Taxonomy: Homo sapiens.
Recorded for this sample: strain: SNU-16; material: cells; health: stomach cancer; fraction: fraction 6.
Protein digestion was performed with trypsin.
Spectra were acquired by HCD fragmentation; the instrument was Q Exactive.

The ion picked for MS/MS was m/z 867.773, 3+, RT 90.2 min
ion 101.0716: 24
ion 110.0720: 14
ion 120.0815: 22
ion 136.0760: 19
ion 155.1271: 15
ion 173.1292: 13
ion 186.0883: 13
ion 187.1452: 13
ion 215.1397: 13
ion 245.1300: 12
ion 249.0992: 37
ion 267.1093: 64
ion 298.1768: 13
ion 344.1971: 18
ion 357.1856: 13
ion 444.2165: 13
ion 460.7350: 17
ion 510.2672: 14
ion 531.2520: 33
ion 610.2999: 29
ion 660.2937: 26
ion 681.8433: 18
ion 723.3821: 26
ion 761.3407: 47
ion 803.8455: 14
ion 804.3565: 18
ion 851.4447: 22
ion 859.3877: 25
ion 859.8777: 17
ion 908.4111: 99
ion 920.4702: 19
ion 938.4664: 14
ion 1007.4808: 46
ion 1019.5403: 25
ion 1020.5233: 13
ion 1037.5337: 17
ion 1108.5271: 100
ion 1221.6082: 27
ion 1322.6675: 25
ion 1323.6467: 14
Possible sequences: {"EHPFVLQSVGGQTLTVFTESSSDK[Label:13C(6)15N(2)]": 0.99}
Elemental formula: C108[13C]6H177N27[15N]2O40
Monoisotopic mass: 2600.2850 Da
Protein: General transcription factor IIF subunit 2 (GTF2F2, P13984)
Residues: 80-103
Precursor neutral mass: 2600.297 Da
Matched peaks: 155.1271 (y1), 357.1856 (y3), 444.2165 (y4), 531.2520 (y5), 660.2937 (y6), 761.3407 (y7), 908.4111 (y8), 1007.4808 (y9), 1108.5271 (y10), 1221.6082 (y11), 1322.6675 (y12), 267.1093 (b2), 610.2999 (b5), 723.3821 (b6), 851.4447 (b7), 938.4664 (b8), 1037.5337 (b9), 249.0992 (b2-H2O), 920.4702 (b8-H2O), 460.7350 (b8-H2O++), 1019.5403 (b9-H2O), 1020.5233 (b9-NH3), 510.2672 (b9-H2O++), 681.8433 (b13-H2O++), 186.0883 (GQ internal), 187.1452 (TL-CO internal), 215.1397 (TL internal), 245.1300 (PF internal), 344.1971 (PFV internal), 101.0716 (immonium Q), 110.0720 (immonium H), 120.0815 (immonium F)